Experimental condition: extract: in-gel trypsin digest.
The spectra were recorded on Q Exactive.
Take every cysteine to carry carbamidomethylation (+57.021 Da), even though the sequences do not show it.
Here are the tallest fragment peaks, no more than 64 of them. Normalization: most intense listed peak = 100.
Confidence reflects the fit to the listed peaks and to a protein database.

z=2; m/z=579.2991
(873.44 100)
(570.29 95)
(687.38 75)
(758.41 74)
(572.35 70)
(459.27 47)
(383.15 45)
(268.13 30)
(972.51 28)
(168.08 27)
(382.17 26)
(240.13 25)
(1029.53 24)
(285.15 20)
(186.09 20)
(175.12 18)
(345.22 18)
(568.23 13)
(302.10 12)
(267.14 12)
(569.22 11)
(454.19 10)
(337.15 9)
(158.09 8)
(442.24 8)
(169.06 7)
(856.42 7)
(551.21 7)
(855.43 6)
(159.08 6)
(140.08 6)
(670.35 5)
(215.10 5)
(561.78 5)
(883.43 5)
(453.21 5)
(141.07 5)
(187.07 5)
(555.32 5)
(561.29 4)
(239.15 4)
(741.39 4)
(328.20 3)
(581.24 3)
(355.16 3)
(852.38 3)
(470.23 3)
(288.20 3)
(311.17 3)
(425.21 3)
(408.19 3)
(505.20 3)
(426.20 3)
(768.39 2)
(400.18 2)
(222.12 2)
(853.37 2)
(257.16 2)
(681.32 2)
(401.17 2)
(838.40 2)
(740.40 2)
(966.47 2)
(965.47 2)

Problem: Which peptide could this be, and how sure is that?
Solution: NK(+42.01)N(+0.98)AINDGIR
Assignment confidence: 0.90
Not ruled out: (+42.01)-NKN(+0.98)AINDGIR (0.10)

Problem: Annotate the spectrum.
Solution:
158.09  y1-NH3+
159.08  int. N(+0.98)A-CO
175.12  y1+
187.07  int. N(+0.98)A
257.16  a2+
267.14  b2-H2O+
268.13  b2-NH3+
285.15  b2+
288.20  y2+
328.20  y3-NH3+
345.22  y3+
382.17  b3-H2O+
383.15  b3-NH3+
400.18  b3+
442.24  y4-H2O+
453.21  b4-H2O+
454.19  b4-NH3+
570.29  precursor-H2O++
670.35  y6-NH3+
681.32  b6-NH3+
687.38  y6+
740.40  y7-H2O+
741.39  y7-NH3+
758.41  y7+
852.38  b8-H2O+
853.37  b8-NH3+
855.43  y8-H2O+
873.44  y8+
965.47  b9-H2O+
966.47  b9-H2O+ iso1

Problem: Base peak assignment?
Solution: The annotation at m/z 873.44 is y8+, which stands for the last 8 residues (NAINDGIR), charge 1+.

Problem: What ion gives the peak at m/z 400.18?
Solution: The signal at m/z 400.18 corresponds to b3+, namely the first 3 residues (NKN), charge 1+.

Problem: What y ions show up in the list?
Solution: y1, y2, y3, y6, y7 and y8.